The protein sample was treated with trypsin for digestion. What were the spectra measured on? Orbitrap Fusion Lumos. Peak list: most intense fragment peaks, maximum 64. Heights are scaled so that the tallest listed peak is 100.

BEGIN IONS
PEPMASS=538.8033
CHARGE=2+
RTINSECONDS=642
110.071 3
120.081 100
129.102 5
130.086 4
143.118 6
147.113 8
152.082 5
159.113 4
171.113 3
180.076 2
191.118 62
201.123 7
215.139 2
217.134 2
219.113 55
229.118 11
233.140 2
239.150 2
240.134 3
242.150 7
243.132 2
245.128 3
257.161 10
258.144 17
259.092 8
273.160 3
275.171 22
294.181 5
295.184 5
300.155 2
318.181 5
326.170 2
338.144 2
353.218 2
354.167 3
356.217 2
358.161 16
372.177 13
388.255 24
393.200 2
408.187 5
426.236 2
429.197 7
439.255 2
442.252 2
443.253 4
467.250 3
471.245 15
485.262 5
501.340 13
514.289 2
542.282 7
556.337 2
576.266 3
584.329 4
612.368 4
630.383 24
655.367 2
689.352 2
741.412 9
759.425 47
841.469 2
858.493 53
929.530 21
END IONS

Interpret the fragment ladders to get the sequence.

Given a precursor m/z of 538.8033 and a charge of 2+, the neutral mass equals 1075.592 Da.

y series | from C-terminus | start H2O + H+ (19.018):
y1 147.113: +128.095 = K
y2 275.171: +128.058 = Q
y3 388.255: +113.084 = L/I
y4 501.340: +113.085 = L/I
y5 630.383: +129.043 = E
y6 759.425: +129.042 = E
y7 858.493: +99.068 = V
y8 929.530: +71.037 = A
Remainder from the last y ion to MH+: 147.07 = F

The b ladder begins at 1.007 (a proton) and is read from the N-terminus:
b2 219.113: +218.106 = a gap that could be A + F
b3 318.181: +99.068 = V
b5 576.266: +258.085 = a gap consistent with E + E
b6 689.352: +113.086 = L/I
What is left from the last b ion to MH+ less water: 369.24 = unidentified residues

The peptide in the match is FAVEEIIQK, at 1075.591 Da by calculation. Caveat: nothing in these steps tells L from I.

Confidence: 99%
Fragment assignments:
- 120.081: imm(F)
- 129.102: y1-H2O
- 130.086: y1-NH3
- 143.118: AV-CO internal
- 147.113: y1
- 171.113: AV internal
- 191.118: a2
- 201.123: VE-CO internal
- 215.139: EI-CO internal
- 219.113: b2
- 229.118: VE internal
- 242.150: IQ internal
- 243.132: EI internal
- 257.161: y2-H2O
- 258.144: y2-NH3
- 259.092: EE internal
- 275.171: y2
- 300.155: AVE internal
- 318.181: b3
- 354.167: EEI-H2O internal
- 356.217: EII internal
- 358.161: VEE internal
- 372.177: EEI internal
- 388.255: y3
- 429.197: AVEE internal
- 471.245: VEEI internal
- 485.262: EEII internal
- 501.340: y4
- 576.266: b5
- 612.368: y5-H2O
- 630.383: y5
- 689.352: b6
- 741.412: y6-H2O
- 759.425: y6
- 841.469: y7-NH3
- 858.493: y7
- 929.530: y8